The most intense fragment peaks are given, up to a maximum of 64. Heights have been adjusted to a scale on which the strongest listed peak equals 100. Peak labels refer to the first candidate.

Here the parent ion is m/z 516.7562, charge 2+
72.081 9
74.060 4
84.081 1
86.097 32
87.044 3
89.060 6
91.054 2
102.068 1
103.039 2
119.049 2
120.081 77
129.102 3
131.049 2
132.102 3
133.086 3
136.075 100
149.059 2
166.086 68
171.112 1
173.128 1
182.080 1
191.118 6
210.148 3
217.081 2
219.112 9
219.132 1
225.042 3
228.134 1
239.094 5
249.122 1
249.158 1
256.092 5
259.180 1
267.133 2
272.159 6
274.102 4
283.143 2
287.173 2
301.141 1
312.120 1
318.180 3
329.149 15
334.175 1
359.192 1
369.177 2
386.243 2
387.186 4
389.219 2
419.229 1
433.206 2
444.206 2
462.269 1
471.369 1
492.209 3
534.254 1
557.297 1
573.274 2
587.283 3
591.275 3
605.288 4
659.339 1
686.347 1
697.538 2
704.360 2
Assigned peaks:
166.086,y1 +F
329.149,y2 +Y
219.112,b2 +FA
318.180,b3 +V
433.206,b4 +D
534.254,b5 +T
591.275,b6 +G
704.360,b7 +L
686.347,b7-H2O
191.118,a2
171.112,internal-AV
217.081,internal-DT
256.092,internal-DTG-H2O
272.159,internal-TGL
274.102,internal-DTG
334.175,internal-GLY
387.186,internal-AVDT
72.081,V immonium
74.060,T immonium
86.097,L/I immonium
120.081,F immonium
136.075,Y immonium
Call: FAVDTGLYF
Posterior probability: 0.99
Mods: none | Formula: C51H69N9O14 | Calculated mass: 1031.4964 Da | Error: +1.4 ppm | Matched intensity: 80% | Backbone bonds with an ion: 7 of 8

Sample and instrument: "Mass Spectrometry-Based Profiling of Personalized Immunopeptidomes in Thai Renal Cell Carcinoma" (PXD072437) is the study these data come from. The sample analysed here came from Homo sapiens. Sample conditions: material: kidney tumour tissue; clinical group: renal cell carcinoma; extract: HLA class I immunopeptides (W6/32 immunoprecipitation); fraction: 8. These peptides were analyzed without prior protease digestion. MS used: Q Exactive HF.